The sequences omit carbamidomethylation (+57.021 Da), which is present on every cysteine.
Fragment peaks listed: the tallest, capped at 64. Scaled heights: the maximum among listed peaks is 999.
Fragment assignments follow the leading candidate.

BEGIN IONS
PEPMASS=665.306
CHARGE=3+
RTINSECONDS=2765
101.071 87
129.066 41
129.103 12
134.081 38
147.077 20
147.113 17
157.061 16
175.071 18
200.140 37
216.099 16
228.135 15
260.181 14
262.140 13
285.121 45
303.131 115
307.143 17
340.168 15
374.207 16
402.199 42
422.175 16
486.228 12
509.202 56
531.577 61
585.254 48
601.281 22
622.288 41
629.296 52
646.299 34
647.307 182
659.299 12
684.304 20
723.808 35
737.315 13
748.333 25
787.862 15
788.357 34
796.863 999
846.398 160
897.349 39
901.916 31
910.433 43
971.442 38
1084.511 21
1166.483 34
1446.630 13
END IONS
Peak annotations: 101.071 (imm Q) | 129.103 (y1-H2O) | 147.077 (a2) | 147.113 (y1) | 157.061 (b2-H2O) | 175.071 (b2) | 200.140 (int(QV-CO)) | 216.099 (int(SQ)) | 228.135 (int(QV)) | 262.140 (y2) | 285.121 (b3-H2O) | 303.131 (b3) | 374.207 (a4) | 402.199 (b4) | 422.175 (y3) | 509.202 (y4) | 622.288 (y5) | 659.299 (parent-H2O+++) | 684.304 (y11++) | 737.315 (y6) | 748.333 (y12++) | 787.862 (y13-H2O++) | 788.357 (y13-NH3++) | 796.863 (y13++) | 846.398 (y14++) | 897.349 (y7) | 901.916 (y15-NH3++) | 910.433 (y15++)
Top hit: SSQVPQSRNICDISCDK
Certainty: 99%
Mods: only the fixed ones
Molecular formula: C78H132N26O31S2
Protein match: Alpha-lactalbumin (LALBA, P00709)
Measured neutral mass: 1992.896 Da
Stretches of unproven order: S7-I10

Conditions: The sample material stems from Homo sapiens. Peptides were generated by digestion with trypsin. The experiment used HCD for fragmentation.